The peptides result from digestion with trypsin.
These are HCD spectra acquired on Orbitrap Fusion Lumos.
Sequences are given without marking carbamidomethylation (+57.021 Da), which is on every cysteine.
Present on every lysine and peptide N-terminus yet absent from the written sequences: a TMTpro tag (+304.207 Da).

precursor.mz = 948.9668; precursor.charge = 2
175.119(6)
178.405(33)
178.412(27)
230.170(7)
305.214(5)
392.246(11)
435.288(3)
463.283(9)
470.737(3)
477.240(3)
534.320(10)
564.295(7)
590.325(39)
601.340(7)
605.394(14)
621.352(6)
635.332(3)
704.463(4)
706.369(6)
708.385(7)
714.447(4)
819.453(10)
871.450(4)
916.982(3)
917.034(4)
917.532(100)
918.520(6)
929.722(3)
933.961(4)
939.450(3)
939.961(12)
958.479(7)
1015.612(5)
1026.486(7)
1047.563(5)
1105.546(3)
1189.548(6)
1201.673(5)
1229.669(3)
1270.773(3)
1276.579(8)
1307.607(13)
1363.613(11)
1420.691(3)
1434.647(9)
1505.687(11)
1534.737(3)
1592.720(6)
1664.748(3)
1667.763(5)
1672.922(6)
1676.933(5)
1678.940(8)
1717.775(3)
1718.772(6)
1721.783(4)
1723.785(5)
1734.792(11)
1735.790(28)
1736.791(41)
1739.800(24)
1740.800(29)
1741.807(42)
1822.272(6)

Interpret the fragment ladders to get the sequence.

Precursor m/z 948.9668, charge 2+, neutral mass 1895.919 Da.

y series (read from the C-terminus; start 19.018, water plus a proton):
y1 175.119: +156.101 = R
y(n) 477.240: +302.121 = a stretch that the mass alone does not identify
y(n) 590.325: +113.085 = L/I
y(n) 939.450: +349.125 = maybe W + Y; order not shown
y(n) 1026.486: +87.036 = S
y(n) 1189.548: +163.062 = Y
y(n) 1276.579: +87.031 = S
y(n) 1363.613: +87.034 = S
y(n) 1434.647: +71.034 = A
y(n) 1505.687: +71.040 = A
Delta (MH+ - last y): 391.24 = S with the terminal +304.21

Reading the b ions from the N-terminus, with a proton (1.007) as the start:
b1 392.246: +391.239 = S with the terminal +304.21
b2 463.283: +71.037 = A
b3 534.320: +71.037 = A
b4 621.352: +87.032 = S
b5 708.385: +87.033 = S
b6 871.450: +163.065 = Y
b7 958.479: +87.029 = S
b8 1105.546: +147.067 = F
b10 1307.607: +202.061 = maybe A + M, or D + S; order not shown
b11 1420.691: +113.084 = L/I
b12 1534.737: +114.046 = N
From the last b ion to the whole peptide (MH+, less water): 344.18 = a stretch that the mass alone does not identify

Between the cleavages of b 1534.737 and y 175.119, by the precursor mass: 188.08 = maybe G + M, or S + T; order not shown

Partial sequence: SAASSYSF[202.061]LN[188.08]R. L is written for L/I.

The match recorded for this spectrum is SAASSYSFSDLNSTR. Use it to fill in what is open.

- SD: calculated 202.059, observed 202.061
- ST: calculated 188.080, observed 188.08
The peptide's calculated mass is 1895.919 Da.

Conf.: 0.99
Annotated peaks: 175.119 = y1+, 477.240 = y4+, 590.325 = y5+, 939.450 = y8+, 1026.486 = y9+, 1189.548 = y10+, 1276.579 = y11+, 1363.613 = y12+, 1434.647 = y13+, 1505.687 = y14+, 392.246 = b1+, 463.283 = b2+, 534.320 = b3+, 621.352 = b4+, 708.385 = b5+, 871.450 = b6+, 958.479 = b7+, 1105.546 = b8+, 1307.607 = b10+, 1420.691 = b11+, 1534.737 = b12+, 435.288 = a2+, 939.961 = precursor-H2O++, 305.214 = tag ion